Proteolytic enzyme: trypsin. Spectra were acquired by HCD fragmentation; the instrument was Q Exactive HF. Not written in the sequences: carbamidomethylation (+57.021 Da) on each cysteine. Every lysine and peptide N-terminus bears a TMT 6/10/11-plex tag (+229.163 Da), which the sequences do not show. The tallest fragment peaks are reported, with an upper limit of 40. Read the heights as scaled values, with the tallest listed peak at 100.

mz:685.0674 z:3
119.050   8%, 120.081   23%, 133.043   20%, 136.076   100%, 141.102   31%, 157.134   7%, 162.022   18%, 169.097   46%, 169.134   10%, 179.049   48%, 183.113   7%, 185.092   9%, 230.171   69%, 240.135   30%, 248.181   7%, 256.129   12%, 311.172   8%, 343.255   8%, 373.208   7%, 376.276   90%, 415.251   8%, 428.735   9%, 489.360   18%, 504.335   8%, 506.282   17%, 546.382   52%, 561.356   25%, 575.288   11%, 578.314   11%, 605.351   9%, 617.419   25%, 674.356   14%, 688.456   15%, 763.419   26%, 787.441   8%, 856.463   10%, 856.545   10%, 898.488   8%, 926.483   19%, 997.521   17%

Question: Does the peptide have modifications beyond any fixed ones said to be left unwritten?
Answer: No.

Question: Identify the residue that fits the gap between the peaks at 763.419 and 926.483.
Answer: Observed difference: 163.064. Matching residue: tyrosine (Y). Residue mass: 163.063.

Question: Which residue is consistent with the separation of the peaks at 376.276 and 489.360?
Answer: The residue mass of leucine or isoleucine (L/I) is 113.084, which matches the gap of 113.084.

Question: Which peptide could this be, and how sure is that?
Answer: FEVTGYALSPAAAGLK
Assignment confidence: confident

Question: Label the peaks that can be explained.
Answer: 376.276: y1 | 489.360: y2 | 546.382: y3 | 617.419: y4 | 688.456: y5 | 856.545: y7 | 506.282: b2 | 605.351: b3 | 763.419: b5 | 926.483: b6 | 997.521: b7 | 898.488: a6 | 141.102: int(PA-28) | 169.097: int(PA) | 185.092: int(SP) | 240.135: int(PAA) | 256.129: int(SPA) | 311.172: int(PAAA) | 120.081: F immonium | 136.076: Y immonium | 230.171: intact tag

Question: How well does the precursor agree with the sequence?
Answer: A theoretical m/z of 685.0627 puts the error at +6.9 ppm.

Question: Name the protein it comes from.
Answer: DUF4399 domain-containing protein (EMIHUDRAFT_431800, R1E2C4), residues 65 to 80.